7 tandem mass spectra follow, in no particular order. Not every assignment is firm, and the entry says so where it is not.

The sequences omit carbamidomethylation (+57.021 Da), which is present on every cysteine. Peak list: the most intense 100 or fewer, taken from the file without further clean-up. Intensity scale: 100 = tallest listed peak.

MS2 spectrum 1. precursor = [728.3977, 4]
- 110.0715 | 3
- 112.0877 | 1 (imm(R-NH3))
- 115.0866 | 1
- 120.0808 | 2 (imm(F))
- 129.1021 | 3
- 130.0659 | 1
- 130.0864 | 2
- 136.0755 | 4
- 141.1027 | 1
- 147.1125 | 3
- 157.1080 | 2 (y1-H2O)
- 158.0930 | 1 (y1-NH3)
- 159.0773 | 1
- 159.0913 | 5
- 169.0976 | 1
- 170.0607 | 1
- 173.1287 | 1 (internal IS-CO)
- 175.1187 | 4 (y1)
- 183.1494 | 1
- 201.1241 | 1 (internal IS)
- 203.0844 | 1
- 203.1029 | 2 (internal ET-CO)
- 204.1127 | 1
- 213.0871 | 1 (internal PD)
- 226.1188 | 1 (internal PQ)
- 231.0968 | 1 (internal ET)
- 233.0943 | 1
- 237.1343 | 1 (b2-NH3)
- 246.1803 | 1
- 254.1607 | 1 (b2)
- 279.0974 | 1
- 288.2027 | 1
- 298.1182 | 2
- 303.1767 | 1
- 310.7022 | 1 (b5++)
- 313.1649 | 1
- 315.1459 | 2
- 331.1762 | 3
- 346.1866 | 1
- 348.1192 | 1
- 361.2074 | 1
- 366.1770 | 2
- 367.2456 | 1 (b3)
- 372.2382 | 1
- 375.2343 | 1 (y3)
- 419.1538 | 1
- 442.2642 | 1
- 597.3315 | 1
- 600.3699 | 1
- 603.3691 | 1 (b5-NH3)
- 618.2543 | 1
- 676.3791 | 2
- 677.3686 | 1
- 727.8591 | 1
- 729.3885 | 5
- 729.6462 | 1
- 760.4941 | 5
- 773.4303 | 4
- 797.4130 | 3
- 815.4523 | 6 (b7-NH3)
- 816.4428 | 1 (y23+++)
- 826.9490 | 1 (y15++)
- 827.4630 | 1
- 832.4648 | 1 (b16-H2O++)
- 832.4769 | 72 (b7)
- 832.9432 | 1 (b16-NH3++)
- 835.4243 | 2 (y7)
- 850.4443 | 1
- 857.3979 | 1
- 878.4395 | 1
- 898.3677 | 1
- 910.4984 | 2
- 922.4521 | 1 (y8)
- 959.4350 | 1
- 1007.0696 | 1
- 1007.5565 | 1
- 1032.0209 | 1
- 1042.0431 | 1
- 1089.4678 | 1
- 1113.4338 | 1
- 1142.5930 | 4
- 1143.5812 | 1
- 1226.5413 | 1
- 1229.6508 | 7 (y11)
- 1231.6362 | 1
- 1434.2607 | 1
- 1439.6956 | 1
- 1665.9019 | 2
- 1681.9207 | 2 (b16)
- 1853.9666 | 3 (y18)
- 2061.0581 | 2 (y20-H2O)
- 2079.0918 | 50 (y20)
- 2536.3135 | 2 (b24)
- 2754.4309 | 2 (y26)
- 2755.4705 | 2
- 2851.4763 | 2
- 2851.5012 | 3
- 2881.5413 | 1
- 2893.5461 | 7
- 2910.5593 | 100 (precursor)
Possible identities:
  RPLPRPDPQGGSPGLRPPISPFSETVR: 90%
Molecular formula: C129H208N40O37; Calculated monoisotopic mass: 2909.5624 Da; Precursor error: -0.2 ppm; Intensity explained: 72%; Cleavages seen: 13 of 26; Taxon: Homo sapiens

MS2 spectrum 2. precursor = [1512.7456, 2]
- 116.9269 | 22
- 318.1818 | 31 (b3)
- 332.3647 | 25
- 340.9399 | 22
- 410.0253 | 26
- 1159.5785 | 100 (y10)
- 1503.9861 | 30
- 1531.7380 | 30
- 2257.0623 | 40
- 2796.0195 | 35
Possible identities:
  GFIYLDVPISDDSCIAVPPLEGFVMNR: 60%

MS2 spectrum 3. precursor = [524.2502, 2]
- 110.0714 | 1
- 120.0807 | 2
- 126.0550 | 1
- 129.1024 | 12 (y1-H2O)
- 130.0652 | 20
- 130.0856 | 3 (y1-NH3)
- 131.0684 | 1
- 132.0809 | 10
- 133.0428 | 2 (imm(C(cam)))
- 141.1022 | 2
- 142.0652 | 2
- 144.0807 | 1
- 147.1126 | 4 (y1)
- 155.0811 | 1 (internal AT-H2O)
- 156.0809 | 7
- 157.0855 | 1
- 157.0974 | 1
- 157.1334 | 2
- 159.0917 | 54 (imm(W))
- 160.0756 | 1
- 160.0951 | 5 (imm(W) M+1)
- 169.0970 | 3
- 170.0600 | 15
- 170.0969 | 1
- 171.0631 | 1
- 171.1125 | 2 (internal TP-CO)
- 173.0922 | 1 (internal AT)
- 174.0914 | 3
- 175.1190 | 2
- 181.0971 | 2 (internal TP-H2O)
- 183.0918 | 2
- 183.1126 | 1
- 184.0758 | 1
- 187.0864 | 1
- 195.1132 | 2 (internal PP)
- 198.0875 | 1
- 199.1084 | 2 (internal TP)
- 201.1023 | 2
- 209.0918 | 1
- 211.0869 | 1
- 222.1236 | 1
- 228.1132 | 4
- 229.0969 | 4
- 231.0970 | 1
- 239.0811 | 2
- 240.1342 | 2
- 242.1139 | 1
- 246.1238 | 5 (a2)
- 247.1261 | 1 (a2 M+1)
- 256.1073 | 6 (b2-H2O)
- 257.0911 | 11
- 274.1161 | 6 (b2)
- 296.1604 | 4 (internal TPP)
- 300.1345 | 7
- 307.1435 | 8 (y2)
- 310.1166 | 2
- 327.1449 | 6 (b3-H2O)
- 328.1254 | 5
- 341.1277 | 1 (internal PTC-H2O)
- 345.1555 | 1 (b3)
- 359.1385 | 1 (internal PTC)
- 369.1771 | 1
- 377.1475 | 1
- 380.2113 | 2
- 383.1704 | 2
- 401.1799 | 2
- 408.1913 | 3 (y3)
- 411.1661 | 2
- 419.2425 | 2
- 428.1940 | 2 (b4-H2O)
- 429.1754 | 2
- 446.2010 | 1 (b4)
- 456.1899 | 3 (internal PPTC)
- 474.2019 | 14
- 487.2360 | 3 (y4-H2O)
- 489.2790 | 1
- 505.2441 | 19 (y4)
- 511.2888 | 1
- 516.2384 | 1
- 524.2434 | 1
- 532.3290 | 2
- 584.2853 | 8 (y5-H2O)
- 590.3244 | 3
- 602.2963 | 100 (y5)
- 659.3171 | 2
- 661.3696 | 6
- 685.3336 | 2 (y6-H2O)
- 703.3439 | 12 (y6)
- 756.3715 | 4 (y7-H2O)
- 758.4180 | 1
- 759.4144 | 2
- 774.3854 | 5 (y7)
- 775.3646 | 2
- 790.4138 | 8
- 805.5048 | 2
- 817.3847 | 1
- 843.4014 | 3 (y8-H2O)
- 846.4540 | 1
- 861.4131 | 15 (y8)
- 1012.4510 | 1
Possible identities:
  WSATPPTCK: 99%
Molecular formula: C46H70N12O14S; Calculated monoisotopic mass: 1046.4855 Da; Precursor error: +0.3 ppm; Intensity explained: 62%; Cleavages seen: 8 of 8; Taxon: Homo sapiens

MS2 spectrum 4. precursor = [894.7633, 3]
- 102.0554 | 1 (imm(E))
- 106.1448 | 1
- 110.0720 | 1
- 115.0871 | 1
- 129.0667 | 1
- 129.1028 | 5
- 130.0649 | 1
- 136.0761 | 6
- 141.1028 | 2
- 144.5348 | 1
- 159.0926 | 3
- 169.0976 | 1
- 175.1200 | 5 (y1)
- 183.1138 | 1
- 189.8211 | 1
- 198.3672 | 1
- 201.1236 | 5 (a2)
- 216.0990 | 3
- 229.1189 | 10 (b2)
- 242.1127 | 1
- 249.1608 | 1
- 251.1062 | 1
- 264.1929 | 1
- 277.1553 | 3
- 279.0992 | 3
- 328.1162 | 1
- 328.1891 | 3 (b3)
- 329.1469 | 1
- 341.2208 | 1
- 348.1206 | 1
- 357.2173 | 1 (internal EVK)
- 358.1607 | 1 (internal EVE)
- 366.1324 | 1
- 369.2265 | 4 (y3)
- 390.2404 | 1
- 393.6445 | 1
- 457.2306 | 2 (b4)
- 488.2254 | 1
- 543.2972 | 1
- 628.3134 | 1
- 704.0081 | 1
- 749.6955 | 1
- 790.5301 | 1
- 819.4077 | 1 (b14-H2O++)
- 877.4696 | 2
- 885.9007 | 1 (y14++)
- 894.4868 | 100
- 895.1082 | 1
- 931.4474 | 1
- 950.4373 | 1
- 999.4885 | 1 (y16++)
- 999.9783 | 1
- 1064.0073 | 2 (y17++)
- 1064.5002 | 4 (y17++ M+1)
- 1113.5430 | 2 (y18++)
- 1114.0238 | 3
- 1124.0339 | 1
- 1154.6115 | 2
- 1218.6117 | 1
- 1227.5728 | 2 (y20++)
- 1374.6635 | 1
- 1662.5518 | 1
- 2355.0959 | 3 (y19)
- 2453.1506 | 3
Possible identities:
  VEVEVEVKEEENEIREDEEPPR: 90%
Molecular formula: C112H180N30O46; Calculated monoisotopic mass: 2681.2668 Da; Precursor error: +0.5 ppm; Intensity explained: 22%; Cleavages seen: 8 of 21; Taxon: Homo sapiens

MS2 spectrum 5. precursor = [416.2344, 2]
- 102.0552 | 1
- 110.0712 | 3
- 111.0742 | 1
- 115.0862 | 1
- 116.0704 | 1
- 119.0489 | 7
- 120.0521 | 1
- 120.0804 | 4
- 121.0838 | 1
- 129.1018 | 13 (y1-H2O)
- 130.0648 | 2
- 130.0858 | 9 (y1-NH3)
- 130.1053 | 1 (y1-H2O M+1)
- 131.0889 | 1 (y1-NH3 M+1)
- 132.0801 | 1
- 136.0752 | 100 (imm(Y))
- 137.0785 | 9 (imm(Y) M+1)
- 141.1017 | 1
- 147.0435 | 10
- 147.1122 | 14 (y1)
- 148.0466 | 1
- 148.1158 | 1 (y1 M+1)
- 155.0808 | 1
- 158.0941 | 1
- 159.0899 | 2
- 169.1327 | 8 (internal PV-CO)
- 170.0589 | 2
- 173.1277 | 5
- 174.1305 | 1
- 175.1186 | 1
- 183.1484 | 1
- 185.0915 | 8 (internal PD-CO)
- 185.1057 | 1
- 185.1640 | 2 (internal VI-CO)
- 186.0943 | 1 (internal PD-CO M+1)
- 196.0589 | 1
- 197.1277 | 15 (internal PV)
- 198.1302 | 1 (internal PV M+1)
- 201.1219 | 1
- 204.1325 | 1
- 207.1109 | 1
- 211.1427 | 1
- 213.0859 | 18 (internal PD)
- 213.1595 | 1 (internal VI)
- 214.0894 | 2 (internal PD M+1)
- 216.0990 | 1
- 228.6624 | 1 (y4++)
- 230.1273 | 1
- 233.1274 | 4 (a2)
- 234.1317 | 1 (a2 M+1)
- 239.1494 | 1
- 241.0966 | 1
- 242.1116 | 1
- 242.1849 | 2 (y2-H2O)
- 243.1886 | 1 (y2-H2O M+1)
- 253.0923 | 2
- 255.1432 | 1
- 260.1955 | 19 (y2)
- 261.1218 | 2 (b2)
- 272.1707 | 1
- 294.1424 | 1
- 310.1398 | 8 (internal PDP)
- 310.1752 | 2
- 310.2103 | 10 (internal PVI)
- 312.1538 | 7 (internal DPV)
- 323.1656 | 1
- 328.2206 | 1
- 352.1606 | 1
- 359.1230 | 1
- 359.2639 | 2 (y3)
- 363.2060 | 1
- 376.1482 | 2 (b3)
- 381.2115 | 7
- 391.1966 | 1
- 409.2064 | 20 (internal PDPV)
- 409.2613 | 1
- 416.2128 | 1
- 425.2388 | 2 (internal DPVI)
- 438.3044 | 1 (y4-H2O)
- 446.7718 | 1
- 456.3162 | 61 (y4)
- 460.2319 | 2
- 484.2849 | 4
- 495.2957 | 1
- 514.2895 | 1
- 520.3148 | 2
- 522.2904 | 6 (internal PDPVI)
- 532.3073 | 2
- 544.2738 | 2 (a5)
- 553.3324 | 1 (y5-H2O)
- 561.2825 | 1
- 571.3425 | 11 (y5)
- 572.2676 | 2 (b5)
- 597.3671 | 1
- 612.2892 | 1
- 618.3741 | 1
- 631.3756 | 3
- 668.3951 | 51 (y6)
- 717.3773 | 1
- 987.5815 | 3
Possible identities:
  YPDPVIK: 99%
Molecular formula: C40H62N8O11; Calculated monoisotopic mass: 830.4538 Da; Precursor error: +0.5 ppm; Intensity explained: 83%; Cleavages seen: 6 of 6; Taxon: Homo sapiens

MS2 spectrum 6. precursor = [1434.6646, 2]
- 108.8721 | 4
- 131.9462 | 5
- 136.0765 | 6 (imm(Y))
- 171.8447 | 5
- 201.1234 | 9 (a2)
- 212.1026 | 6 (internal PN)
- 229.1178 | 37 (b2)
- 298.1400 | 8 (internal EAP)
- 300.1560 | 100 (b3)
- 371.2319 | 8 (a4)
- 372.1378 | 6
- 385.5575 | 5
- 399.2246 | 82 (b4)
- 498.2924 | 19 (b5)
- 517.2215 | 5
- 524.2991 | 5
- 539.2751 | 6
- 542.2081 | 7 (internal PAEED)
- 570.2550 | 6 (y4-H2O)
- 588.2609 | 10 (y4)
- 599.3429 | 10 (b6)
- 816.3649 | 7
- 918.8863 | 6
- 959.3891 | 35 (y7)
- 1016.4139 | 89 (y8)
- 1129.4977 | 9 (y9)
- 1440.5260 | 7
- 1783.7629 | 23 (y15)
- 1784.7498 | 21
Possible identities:
  DLAVVTQSAEAPAEEDLLGPNCYYDK: 90%
Molecular formula: C124H190N30O46S; Calculated monoisotopic mass: 2867.3171 Da; Precursor error: -0.9 ppm; Intensity explained: 85%; Cleavages seen: 10 of 25; Taxon: Homo sapiens

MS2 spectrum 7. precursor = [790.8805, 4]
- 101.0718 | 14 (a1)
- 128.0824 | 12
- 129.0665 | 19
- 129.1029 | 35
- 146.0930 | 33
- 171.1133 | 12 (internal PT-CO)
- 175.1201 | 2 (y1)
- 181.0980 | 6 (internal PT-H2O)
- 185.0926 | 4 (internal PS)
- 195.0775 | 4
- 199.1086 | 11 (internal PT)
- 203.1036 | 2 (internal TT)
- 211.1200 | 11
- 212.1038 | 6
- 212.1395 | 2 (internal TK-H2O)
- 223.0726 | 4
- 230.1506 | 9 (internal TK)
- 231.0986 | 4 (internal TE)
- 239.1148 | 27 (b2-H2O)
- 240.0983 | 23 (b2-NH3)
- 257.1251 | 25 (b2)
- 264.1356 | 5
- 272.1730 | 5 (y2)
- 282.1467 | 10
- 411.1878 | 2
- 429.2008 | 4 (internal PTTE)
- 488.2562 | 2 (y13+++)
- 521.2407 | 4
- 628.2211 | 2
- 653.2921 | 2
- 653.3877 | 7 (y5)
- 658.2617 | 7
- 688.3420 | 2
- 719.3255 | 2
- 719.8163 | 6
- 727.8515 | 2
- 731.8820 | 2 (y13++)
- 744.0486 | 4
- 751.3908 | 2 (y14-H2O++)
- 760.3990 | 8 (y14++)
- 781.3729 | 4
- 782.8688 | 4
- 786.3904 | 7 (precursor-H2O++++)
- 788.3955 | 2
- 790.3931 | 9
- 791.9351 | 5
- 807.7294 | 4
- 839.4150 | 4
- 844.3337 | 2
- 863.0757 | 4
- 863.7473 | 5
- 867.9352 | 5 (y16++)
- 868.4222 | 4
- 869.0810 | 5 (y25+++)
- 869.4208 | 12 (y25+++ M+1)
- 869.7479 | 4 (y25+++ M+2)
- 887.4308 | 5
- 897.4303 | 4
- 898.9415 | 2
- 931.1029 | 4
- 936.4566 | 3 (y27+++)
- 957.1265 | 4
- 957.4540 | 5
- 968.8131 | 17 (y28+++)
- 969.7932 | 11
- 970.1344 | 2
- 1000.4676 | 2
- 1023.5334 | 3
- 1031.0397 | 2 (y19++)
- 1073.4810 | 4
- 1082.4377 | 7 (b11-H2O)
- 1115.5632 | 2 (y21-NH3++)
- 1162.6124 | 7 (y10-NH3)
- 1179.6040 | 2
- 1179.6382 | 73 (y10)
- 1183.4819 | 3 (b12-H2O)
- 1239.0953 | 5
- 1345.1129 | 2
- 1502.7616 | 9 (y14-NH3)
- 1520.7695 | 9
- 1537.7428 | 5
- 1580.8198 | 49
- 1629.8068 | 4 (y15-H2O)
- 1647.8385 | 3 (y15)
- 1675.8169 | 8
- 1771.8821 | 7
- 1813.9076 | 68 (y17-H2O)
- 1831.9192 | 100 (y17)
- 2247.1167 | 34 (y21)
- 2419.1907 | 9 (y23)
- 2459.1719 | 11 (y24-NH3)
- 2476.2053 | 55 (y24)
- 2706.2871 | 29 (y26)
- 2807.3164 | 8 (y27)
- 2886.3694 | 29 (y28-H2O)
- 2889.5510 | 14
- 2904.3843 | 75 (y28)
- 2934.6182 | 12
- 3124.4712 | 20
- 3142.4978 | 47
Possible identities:
  QQPTTEGGDGETKPSQGPADGSRPEPQRPR: 99%
Molecular formula: C128H206N44O50; Calculated monoisotopic mass: 3159.4929 Da; Precursor error: -0.0 ppm; Intensity explained: 63%; Cleavages seen: 17 of 29; Taxon: Homo sapiens

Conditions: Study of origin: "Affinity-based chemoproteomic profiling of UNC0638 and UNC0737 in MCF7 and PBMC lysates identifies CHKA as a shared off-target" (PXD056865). Organism: Homo sapiens. Proteolytic enzyme: trypsin. The peptides were measured on Q Exactive. The software merged each recognised isotope cluster into one peak at charge 1.